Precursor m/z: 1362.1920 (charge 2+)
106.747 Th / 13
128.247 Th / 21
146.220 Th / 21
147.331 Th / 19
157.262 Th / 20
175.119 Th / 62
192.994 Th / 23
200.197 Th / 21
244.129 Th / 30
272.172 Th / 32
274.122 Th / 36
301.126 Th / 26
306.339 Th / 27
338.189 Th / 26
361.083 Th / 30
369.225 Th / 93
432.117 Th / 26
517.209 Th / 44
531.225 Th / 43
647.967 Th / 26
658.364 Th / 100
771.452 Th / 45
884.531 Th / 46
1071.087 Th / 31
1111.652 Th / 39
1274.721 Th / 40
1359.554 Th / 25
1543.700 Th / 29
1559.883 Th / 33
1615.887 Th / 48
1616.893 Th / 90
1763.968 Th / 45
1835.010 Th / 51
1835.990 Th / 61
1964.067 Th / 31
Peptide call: IC(+57.02)EQVMQAFGGN(+0.98)IYQVIIGGAALNR
Confidence: moderate, 75%
Alternatives: IC(+57.02)EQVMQAFGGNIYQVIIGGAALNR picked at isotope +1 (very low, 15%)
Identified fragments, taking the likeliest candidate: 175.119 is y1, 658.364 is y7, 771.452 is y8, 884.531 is y9, 1111.652 is y11, 1274.721 is y12, 1559.883 is y15, 1616.893 is y16, 1763.968 is y17, 1835.010 is y18, 274.122 is b2, 531.225 is b4, 517.209 is internal-C(+57.02)EQV

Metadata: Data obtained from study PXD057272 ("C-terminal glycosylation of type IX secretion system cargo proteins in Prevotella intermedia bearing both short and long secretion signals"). The sample was obtained from Prevotella intermedia ATCC 25611 = DSM 20706. Proteolysis: trypsin. Instrument of acquisition: Orbitrap Fusion Lumos.